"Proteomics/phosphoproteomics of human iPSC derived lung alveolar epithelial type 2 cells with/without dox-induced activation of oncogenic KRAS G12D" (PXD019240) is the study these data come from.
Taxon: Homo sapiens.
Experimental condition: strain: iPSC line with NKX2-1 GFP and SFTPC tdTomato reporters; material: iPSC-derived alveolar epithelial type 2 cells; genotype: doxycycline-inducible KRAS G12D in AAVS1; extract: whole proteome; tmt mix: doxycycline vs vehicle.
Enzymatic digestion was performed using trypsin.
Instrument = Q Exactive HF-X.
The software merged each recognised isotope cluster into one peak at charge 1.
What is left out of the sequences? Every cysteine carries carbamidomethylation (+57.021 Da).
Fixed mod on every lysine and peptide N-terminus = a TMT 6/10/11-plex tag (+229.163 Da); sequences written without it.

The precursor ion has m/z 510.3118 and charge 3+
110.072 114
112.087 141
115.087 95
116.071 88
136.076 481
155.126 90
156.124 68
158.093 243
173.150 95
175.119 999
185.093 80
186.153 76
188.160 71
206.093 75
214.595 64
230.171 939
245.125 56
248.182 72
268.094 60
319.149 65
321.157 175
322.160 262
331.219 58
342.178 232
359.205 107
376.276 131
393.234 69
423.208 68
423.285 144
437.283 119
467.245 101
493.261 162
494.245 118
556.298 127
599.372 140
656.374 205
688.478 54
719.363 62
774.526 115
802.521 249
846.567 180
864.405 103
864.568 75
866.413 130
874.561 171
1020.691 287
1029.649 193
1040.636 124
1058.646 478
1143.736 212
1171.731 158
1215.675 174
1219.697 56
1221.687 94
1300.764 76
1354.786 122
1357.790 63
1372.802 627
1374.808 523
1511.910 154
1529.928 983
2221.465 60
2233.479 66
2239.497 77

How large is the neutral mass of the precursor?
The expression (m/z − 1.00728) × 3 evaluates to 1527.914 Da.

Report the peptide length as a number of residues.
Peptide length = 10 residues.

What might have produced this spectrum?
TKNAPSLPSR
Certainty: near certain

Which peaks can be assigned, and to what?
immonium R-NH3 at 112.09, y1-NH3+ at 158.09, y1+ at 175.12, intact tag at 230.17, y2-NH3+ at 245.13, b1+ at 331.22, y3-NH3+ at 342.18, y3+ at 359.21, b4++ at 437.28, y6+ at 656.37, b2+ at 688.48, a3+ at 774.53, b3+ at 802.52

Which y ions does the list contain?
y1, y3 and y6.

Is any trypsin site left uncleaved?
1 missed, following K2.

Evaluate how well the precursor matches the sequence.
The mass error is -0.2 ppm, as the calculated m/z is 510.3119.

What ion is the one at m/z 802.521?
Ion b3+ is the peak at m/z 802.521: the first 3 residues (TKN), charge 1+.